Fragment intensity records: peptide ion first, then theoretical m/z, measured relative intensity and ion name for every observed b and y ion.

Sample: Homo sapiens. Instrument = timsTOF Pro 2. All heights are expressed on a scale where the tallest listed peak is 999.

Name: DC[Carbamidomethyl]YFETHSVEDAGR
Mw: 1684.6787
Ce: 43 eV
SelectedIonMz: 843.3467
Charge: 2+
mass: [418.204, 439.128, 547.247, 586.197, 646.315, 733.348, 816.287, 870.406, 971.454, 1100.497, 1247.565]
relInt: [329, 652, 292, 414, 487, 493, 542, 932, 999, 621, 426]
assignment: ["y4", "b3", "y5", "b4", "y6", "y7", "b6", "y8", "y9", "y10", "y11"]

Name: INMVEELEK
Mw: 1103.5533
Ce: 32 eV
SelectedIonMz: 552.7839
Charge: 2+
mass: [228.134, 276.155, 359.175, 389.239, 458.243, 518.282, 647.325, 716.328, 746.393, 829.412, 877.434, 991.477]
relInt: [170, 282, 231, 355, 97, 726, 999, 168, 978, 167, 984, 692]
assignment: ["b2", "y2", "b3", "y3", "b4", "y4", "y5", "b6", "y6", "b7", "y7", "y8"]

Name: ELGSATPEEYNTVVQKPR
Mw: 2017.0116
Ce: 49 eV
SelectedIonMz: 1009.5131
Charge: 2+
mass: [272.172, 400.267, 528.325, 559.272, 627.394, 785.368, 914.410, 941.553, 1292.564]
relInt: [999, 658, 771, 238, 223, 383, 528, 217, 518]
assignment: ["y2", "y3", "y4", "b6", "y5", "b8", "b9", "y8", "b12"]

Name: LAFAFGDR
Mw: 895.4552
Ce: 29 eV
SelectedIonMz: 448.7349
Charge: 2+
mass: [347.167, 494.236, 565.273, 712.341, 783.378]
relInt: [177, 144, 898, 999, 764]
assignment: ["y3", "y4", "y5", "y6", "y7"]

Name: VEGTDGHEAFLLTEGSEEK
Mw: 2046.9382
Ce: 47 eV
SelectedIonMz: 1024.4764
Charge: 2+
mass: [387.187, 549.251, 678.294, 696.295, 779.342, 892.426, 896.374, 1005.510, 1043.443, 1352.658]
relInt: [379, 394, 626, 419, 807, 999, 318, 580, 136, 227]
assignment: ["b4", "y5", "y6", "b7", "y7", "y8", "b9", "y9", "b10", "y12"]

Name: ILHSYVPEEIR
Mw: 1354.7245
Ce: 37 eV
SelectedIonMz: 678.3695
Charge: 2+
mass: [288.203, 364.234, 417.246, 451.266, 546.288, 614.330, 643.341, 713.398, 742.409, 905.473, 992.505, 1068.536, 1129.564]
relInt: [628, 623, 913, 252, 300, 333, 480, 452, 871, 652, 999, 533, 352]
assignment: ["y2", "b3", "y3", "b4", "y4", "b5", "y5", "b6", "y6", "y7", "y8", "b9", "y9"]

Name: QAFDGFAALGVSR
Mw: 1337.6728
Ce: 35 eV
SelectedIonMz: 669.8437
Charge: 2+
mass: [262.151, 347.171, 418.241, 462.198, 531.325, 602.362, 666.288, 673.399, 808.362, 820.468, 877.489, 978.468, 992.516, 1077.536, 1139.584]
relInt: [833, 394, 303, 666, 504, 863, 515, 999, 217, 338, 419, 182, 484, 308, 449]
assignment: ["y2", "b3", "y4", "b4", "y5", "y6", "b6", "y7", "b8", "y8", "y9", "b10", "y10", "b11", "y11"]